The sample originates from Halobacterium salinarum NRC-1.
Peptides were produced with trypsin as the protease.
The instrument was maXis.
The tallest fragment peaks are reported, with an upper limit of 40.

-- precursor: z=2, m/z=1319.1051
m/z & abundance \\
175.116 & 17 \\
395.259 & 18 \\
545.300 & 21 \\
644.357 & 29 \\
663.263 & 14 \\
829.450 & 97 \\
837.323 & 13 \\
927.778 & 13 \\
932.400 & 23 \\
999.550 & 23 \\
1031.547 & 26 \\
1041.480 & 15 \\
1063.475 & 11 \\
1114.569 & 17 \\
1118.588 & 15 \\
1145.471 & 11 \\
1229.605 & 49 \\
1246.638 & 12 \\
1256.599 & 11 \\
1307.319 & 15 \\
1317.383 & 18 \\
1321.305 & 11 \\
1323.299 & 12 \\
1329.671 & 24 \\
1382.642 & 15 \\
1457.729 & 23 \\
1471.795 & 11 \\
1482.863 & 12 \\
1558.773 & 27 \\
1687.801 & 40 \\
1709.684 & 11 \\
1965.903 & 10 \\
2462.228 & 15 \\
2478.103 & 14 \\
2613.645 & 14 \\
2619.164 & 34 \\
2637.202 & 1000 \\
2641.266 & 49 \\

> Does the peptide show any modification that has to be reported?
Yes, record oxidation on M6.

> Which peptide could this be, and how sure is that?
1) SALDEM[Oxidation]SSIETEVDDAVGQVEQLR, 0.99

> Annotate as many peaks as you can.
175.116 y1 | 545.300 y4 | 644.357 y5 | 829.450 y7 | 999.550 y9 | 1114.569 y10 | 1229.605 y11 | 1457.729 y13 | 1558.773 y14 | 1687.801 y15 | 663.263 b6 | 837.323 b8 | 1709.684 b16 | 932.400 b9-H2O | 2637.202 precursor

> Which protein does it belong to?
Sensory rhodopsin I transducer (htr1, P0DMI3), residues 294 to 317.